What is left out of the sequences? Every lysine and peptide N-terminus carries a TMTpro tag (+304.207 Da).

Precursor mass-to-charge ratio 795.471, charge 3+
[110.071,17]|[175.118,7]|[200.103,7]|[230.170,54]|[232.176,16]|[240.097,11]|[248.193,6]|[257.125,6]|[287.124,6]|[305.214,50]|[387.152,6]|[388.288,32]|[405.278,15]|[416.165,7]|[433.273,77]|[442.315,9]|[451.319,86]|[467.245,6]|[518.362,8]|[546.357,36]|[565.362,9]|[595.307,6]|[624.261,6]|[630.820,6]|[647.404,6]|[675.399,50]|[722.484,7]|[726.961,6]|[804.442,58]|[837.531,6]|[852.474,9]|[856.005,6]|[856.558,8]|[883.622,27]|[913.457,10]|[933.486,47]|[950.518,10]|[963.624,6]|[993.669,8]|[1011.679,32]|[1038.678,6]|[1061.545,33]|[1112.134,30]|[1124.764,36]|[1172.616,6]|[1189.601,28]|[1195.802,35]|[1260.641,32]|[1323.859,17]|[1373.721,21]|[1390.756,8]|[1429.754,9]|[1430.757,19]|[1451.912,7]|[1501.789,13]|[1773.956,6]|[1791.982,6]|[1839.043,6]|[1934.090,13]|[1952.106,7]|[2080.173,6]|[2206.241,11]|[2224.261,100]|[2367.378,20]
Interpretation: QLEEEQQALQKK (almost certain)
PTMs: only the fixed ones | Elemental formula: C86[13C]21H181N21[15N]6O32 | Theoretical neutral mass: 2383.3893 Da | Backbone bonds with an ion: 11 of 11 | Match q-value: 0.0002 | Neutral mass: 2383.391 Da | Stretches of unproven order: none
Explained peaks: QA internal 200.103; QQ internal 257.125; whole tag 305.214; EEQ internal 387.152; a1 405.278; b1 433.273; y2^2 442.315; y1 451.319; a2 518.362; b2 546.357; a3 647.404; b3 675.399; b4 804.442; y2 883.622; b5 933.486; y3-H2O 993.669; y3 1011.679; b6 1061.545; y4 1124.764; b7 1189.601; y5 1195.802; b8 1260.641; y6 1323.859; b9 1373.721; y7 1451.912; b10 1501.789; y10 1839.043; b11 1934.090

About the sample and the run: In terms of species, the sample is from Mus musculus. The sample: strain: C57BL/6J; genotype: wild type; mixed in run: ages 6, 15, 24 and 30 months. Proteins were proteolysed with trypsin. Measured on Orbitrap Fusion Lumos.